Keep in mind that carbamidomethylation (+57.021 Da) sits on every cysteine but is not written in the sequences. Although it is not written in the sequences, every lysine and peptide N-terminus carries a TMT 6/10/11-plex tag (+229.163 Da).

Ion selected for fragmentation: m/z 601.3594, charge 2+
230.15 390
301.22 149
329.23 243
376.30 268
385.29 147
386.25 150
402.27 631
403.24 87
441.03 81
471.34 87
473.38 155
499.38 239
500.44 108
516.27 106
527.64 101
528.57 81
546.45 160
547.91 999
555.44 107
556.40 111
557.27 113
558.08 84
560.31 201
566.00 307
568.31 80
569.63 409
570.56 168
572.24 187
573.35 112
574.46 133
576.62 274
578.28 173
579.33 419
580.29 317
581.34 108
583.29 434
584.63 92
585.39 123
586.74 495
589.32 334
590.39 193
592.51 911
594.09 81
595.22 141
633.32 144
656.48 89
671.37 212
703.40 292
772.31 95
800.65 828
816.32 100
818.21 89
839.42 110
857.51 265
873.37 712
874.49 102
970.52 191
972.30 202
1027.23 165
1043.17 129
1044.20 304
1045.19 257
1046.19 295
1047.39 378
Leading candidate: VGITAEGLGR - almost certain, 99%
Monoisotopic mass: 1200.7029 Da | Precursor mass error: +1.1 ppm | Explained intensity: 29% | Cleavages seen: 7 of 9 | Protein: Synaptotagmin-6 (SYT6, Q5T7P8) | Residues the ladder does not order: T4-A5, G9-R10
Peak annotations: 301.22 = a1 | 329.23 = b1 | 386.25 = b2 | 402.27 = y4 | 403.24 = y4 13C | 471.34 = a3 | 499.38 = b3 | 500.44 = b3 13C | 592.51 = p-H2O^2+ | 671.37 = b5 | 703.40 = y7 | 839.42 = b7-H2O | 857.51 = b7 | 873.37 = y9 | 874.49 = y9 13C | 970.52 = b8

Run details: The material is from Homo sapiens. The sample: run type: fraction series; material: hiPSC-derived pancreatic endocrine cells and adult pancreatic islets (mixed in TMT pool); extract: basic pH reversed-phase peptide fraction. Enzyme used for proteolysis: trypsin. The mass spectrometer used was Orbitrap Fusion, with CID as the fragmentation method. Fragments were measured at unit resolution, so match them within 0.5 m/z.